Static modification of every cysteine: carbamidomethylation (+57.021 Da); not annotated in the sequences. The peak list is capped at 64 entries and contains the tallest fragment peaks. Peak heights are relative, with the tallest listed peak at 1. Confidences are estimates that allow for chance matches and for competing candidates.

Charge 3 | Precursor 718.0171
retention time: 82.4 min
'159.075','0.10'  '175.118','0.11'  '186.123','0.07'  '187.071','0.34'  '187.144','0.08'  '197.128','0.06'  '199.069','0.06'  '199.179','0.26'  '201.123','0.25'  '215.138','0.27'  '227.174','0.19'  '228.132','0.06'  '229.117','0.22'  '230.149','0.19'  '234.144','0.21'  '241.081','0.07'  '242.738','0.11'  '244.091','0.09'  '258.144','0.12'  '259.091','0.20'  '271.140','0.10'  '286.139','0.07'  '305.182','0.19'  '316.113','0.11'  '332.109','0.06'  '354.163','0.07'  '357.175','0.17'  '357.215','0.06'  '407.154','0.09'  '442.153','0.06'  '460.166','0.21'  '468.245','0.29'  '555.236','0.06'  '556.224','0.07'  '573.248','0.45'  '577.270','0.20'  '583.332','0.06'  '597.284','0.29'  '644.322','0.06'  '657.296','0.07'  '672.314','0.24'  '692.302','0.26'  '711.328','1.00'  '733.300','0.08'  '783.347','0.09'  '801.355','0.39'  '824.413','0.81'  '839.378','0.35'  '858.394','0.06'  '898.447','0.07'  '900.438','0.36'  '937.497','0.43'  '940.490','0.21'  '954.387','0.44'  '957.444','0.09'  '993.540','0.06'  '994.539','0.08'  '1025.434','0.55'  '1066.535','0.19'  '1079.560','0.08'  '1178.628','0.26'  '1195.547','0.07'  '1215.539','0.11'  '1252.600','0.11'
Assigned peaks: 234.144 = y2+; 305.182 = y3+; 468.245 = y4+; 597.284 = y5+; 711.328 = y6+; 824.413 = y7+; 937.497 = y8+; 1066.535 = y9+; 1252.600 = y11+; 332.109 = b3+; 460.166 = b4+; 573.248 = b5+; 672.314 = b6+; 801.355 = b7+; 900.438 = b8+; 957.444 = b9+; 1215.539 = b11+; 442.153 = b4-H2O+; 555.236 = b5-H2O+; 556.224 = b5-NH3+; 783.347 = b7-H2O+; 644.322 = a6+; 159.075 = internal AS; 187.071 = internal GE; 199.179 = internal LI-CO; 201.123 = internal VE-CO; 227.174 = internal LI; 228.132 = internal IN; 229.117 = internal VE; 241.081 = internal EE-H2O; 244.091 = internal NE; 259.091 = internal EE; 286.139 = internal EVG; 316.113 = internal GEE; 357.175 = internal INE; 407.154 = internal NEY
Shortlist:
#1 N[+0.9840]SEQIVEVGEELINEYASK 95%
Modified residues: deamidation on N1 | Bond coverage: 15 of 18 | Protein match: ER membrane protein complex subunit 2 (EMC2, Q15006) | Position in protein: 29-47 | Taxon: Homo sapiens | Order not fixed by the main ion series: N1-E3, S18-K19

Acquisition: Taxonomy: Homo sapiens. Proteolysis: trypsin. The experiment used HCD for fragmentation.